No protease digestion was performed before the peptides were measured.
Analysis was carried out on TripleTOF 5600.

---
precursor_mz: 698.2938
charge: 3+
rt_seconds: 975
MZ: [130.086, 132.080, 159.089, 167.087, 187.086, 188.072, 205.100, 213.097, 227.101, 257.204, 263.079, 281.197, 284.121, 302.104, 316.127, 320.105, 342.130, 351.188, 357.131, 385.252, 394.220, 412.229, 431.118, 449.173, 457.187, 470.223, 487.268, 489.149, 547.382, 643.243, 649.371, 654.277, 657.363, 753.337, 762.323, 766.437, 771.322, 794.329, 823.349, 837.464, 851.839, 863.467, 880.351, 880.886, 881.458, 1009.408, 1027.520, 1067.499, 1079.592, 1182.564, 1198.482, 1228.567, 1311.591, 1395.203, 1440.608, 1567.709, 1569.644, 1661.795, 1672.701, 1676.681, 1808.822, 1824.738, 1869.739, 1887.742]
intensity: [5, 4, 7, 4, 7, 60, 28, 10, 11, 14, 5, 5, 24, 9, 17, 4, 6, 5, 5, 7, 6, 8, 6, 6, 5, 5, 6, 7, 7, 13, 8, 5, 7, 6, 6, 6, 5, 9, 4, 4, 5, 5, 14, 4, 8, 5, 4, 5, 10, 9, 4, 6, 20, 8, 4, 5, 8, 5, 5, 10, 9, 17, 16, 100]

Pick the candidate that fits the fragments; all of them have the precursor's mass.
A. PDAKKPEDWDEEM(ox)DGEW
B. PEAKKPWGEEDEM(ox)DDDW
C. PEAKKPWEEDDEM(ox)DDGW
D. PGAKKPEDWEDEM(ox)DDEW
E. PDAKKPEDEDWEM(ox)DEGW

A
In terms of matched b and y ions, the counts are 8 for A, 3 for B, 3 for C, 3 for D and 6 for E.

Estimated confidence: 99%
Ion assignments:
m/z 205.100: y1 +W
m/z 284.121: b3 +PDA
m/z 1067.499: b9
m/z 1311.591: b11 +DE
m/z 1440.608: b12 +E
m/z 794.329: b13++ +M(ox)
m/z 851.839: b14++ +D
m/z 880.351: b15++ +G
m/z 187.086: y1-H2O
m/z 316.127: y2-H2O
m/z 1569.644: b13-H2O
m/z 1824.738: b16-CH4SO
m/z 470.223: internal KPED
m/z 159.089: imm. W